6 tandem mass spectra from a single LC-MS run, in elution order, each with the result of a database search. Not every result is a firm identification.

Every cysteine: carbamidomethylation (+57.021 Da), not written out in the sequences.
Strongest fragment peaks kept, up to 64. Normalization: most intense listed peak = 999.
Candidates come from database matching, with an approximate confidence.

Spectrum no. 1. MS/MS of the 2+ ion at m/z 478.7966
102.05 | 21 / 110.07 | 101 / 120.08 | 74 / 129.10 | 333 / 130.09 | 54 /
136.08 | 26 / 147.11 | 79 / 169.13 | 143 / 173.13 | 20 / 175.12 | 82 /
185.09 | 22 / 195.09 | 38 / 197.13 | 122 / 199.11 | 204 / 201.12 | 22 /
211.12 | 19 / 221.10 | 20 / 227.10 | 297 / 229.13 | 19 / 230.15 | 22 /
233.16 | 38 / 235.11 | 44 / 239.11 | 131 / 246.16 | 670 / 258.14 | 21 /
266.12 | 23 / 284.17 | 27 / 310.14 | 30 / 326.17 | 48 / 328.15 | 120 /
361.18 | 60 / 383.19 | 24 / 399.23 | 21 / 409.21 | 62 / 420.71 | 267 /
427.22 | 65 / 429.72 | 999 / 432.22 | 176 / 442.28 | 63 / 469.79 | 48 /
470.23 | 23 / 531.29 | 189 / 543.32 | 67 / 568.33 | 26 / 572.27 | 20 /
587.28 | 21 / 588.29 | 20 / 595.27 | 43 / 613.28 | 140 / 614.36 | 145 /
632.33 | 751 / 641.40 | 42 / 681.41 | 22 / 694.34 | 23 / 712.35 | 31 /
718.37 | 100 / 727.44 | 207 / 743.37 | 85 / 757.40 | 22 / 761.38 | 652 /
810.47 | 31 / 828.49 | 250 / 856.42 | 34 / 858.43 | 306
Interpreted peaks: y1 (175.12) | b2 (230.15) | y4 (442.28) | precursor-18^2+ (469.79) | y5 (543.32) | y6 (614.36) | y7 (727.44) | y8-18 (810.47) | y8 (828.49)
Matches: {"KTLATPAVR": "strong"}
Calculated monoisotopic mass: 955.5815 Da
Share of listed intensity explained: 12%
Backbone bonds with an ion: 6 of 8
Precursor neutral mass: 955.579 Da
Order taken from the database: P6-V8
Probably mixed in: VPETVADAR, 2+, precursor 479.25. Ions: b2 (197.13) | y2 (246.16) | b3 (326.17) | y3 (361.18) | b4 (427.22) | y4 (432.22) | y5 (531.29) | y6 (632.33) | b7 (712.35) | y7 (761.38) | y8 (858.43)

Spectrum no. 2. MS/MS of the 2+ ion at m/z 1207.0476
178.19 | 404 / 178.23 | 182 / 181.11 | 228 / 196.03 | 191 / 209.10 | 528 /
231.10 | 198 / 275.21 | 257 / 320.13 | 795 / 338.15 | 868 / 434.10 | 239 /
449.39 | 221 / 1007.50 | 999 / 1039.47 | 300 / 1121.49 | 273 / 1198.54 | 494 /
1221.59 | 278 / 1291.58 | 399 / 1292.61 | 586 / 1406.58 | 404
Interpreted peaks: a2 (181.11) | b2 (209.10) | internal TE (231.10) | y2 (275.21) | b3-18 (320.13) | b3 (338.15) | y9 (1007.50) | precursor-17^2+ (1198.54) | y11 (1221.59) | b11 (1291.58) | y12 (1292.61) | b12 (1406.58)
Matches: {"HAEPEQNWEAVDGSQTETEKK": "strong"}
Calculated monoisotopic mass: 2412.0830 Da
Share of listed intensity explained: 77%
Backbone bonds with an ion: 7 of 20
Precursor neutral mass: 2412.081 Da
Order taken from the database: H1-A2, P4-E9, G13-E19

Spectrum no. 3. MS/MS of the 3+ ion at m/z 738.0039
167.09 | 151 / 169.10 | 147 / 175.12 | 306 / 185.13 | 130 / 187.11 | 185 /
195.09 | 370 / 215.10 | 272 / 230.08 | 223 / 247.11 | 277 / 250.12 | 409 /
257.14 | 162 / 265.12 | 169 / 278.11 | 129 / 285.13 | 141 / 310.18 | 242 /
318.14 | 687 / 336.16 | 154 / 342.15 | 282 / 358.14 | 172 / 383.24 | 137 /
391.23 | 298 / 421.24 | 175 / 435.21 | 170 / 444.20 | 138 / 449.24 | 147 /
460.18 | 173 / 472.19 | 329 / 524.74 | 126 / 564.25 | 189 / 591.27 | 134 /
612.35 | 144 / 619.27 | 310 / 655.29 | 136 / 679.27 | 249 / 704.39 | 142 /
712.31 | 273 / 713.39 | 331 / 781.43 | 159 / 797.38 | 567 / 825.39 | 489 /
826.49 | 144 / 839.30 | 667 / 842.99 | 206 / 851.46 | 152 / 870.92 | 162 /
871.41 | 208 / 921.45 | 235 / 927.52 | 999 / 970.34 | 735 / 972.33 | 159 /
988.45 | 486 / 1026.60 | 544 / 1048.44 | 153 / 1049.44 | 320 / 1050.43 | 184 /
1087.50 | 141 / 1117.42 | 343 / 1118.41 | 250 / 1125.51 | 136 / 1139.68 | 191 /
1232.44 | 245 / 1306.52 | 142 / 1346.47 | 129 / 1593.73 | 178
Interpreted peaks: a2 (250.12) | b2 (278.11) | y2 (310.18) | internal GHF (342.15) | b8-17^2+ (435.21) | a4 (444.20) | b4 (472.19) | a5 (591.27) | b5 (619.27) | y5 (655.29) | y6 (712.31) | y14^2+ (797.38) | y7 (825.39) | y15^2+ (870.92) | y8 (988.45) | b10 (1087.50) | y9 (1125.51) | y14 (1593.73)
Matches: {"NYGHFPGINSHYLGGCQYK": "very strong"}
Calculated monoisotopic mass: 2210.9956 Da
Share of listed intensity explained: 28%
Backbone bonds with an ion: 9 of 18
Precursor neutral mass: 2210.990 Da
Order taken from the database: N1-Y2, G3-H4, P6-S10, G15-Q17, Y18-K19
Probably mixed in: YTALVTLTTQHVK, 2+, precursor 737.92. Ions: b2 (265.12) | b3 (336.16) | y3 (383.24) | b4 (449.24) | y5 (612.35) | y6 (713.39) | y8 (927.52) | y9 (1026.60) | y10 (1139.68)

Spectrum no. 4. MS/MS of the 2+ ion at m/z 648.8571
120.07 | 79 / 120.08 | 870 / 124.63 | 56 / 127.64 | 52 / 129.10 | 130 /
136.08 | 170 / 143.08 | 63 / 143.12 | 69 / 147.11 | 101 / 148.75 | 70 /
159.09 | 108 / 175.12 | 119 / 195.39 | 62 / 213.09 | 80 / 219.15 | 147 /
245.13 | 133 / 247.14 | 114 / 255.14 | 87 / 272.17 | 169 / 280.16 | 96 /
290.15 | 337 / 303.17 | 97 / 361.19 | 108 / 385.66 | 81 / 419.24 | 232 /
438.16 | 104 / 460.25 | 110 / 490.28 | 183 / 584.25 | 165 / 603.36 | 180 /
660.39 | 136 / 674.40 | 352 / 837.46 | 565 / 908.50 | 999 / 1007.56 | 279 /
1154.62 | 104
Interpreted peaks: immonium F (120.08) | immonium Y (136.08) | b2 (143.08) | y1 (175.12) | internal FV-28 (219.15) | internal FP (245.13) | internal FV (247.14) | y2-17 (255.14) | y2 (272.17) | b3 (290.15) | y3 (419.24) | b5 (460.25) | y4 (490.28) | y5 (603.36) | y6 (674.40) | y7 (837.46) | y8 (908.50) | y9 (1007.56) | y10 (1154.62)
Matches: {"AAFVAYALAFPR": "very strong"}
Calculated monoisotopic mass: 1295.7026 Da
Share of listed intensity explained: 77%
Backbone bonds with an ion: 10 of 11
Precursor neutral mass: 1295.700 Da
Order taken from the database: none

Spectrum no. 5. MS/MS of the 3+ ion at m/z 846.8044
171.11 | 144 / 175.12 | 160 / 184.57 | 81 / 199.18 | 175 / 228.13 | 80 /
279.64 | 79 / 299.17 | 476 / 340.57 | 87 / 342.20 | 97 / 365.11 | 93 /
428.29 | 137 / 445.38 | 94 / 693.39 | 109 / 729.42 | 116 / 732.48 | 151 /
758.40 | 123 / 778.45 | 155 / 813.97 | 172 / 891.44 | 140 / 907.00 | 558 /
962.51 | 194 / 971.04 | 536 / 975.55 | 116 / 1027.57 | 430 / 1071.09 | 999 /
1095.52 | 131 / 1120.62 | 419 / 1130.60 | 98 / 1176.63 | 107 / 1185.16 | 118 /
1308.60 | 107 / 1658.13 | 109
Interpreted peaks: b2 (171.11) | y1 (175.12) | internal QV (228.13) | b3 (299.17) | y6 (732.48) | y14^2+ (778.45) | y15^2+ (813.97) | y17^2+ (907.00) | y18-17^2+ (962.51) | y18^2+ (971.04) | y19^2+ (1027.57) | y20^2+ (1071.09) | y21^2+ (1120.62)
Matches: {"GLQVSIQGEAVAVRPGEDVLFVVR": "strong"}
Calculated monoisotopic mass: 2537.3966 Da
Share of listed intensity explained: 68%
Backbone bonds with an ion: 10 of 23
Precursor neutral mass: 2537.391 Da
Order taken from the database: G1-L2, G8-E9, V11-D18, V19-V23

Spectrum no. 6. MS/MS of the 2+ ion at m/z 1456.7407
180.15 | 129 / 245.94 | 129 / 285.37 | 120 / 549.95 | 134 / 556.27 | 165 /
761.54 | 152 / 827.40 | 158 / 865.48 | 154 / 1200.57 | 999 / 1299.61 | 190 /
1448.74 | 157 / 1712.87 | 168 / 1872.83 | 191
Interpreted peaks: b5 (556.27) | y7 (827.40) | b8 (865.48) | y10 (1200.57) | y11 (1299.61)
Matches: {"NPTDKPVIGISTYNIVPFEAGQYFNK": "weak"}
Precursor neutral mass: 2911.467 Da

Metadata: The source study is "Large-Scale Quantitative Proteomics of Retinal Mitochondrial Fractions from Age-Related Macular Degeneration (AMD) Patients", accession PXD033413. Source organism: Homo sapiens. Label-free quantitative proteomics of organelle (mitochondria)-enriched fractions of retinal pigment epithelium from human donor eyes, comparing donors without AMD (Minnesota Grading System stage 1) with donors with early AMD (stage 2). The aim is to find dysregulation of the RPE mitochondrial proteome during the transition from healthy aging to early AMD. Conditions of this sample: material: retinal pigment epithelium, organelle-enriched fraction; clinical group: no AMD (Minnesota Grading System stage 1). The protease used was trypsin. Instrument | Orbitrap Fusion Lumos.